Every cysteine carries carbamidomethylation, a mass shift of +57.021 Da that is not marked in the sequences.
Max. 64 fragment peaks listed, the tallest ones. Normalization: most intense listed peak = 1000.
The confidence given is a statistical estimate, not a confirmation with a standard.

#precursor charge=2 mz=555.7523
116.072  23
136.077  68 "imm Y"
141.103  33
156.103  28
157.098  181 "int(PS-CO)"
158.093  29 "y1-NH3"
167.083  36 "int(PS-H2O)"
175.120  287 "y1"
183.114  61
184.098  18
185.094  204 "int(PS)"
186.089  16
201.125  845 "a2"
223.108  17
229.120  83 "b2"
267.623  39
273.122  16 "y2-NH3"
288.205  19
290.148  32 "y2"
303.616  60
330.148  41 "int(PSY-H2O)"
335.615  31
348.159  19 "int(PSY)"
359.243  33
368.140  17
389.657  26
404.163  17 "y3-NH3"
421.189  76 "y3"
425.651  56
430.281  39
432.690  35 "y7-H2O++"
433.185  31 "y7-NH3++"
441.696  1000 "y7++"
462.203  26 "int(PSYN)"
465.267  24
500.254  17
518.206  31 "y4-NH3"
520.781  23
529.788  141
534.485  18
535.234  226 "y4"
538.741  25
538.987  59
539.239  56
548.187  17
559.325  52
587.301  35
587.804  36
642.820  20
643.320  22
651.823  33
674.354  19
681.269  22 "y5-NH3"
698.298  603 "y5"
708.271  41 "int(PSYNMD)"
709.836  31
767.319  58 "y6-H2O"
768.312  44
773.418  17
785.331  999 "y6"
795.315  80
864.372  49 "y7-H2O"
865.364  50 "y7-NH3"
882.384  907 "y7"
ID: N[Deamidated]LPSYNMDR (confidence 0.99)
Modifications: deamidation on N1
Monoisotopic mass: 1109.4812 Da
Explained intensity: 82%
Source protein: Ubiquitin-associated domain-containing protein 1 (UBAC1, Q9BSL1)
Organism: Homo sapiens
Precursor neutral mass: 1109.490 Da
Stretches of unproven order: N1-L2

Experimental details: Biological source: Homo sapiens. Fragmentation by HCD.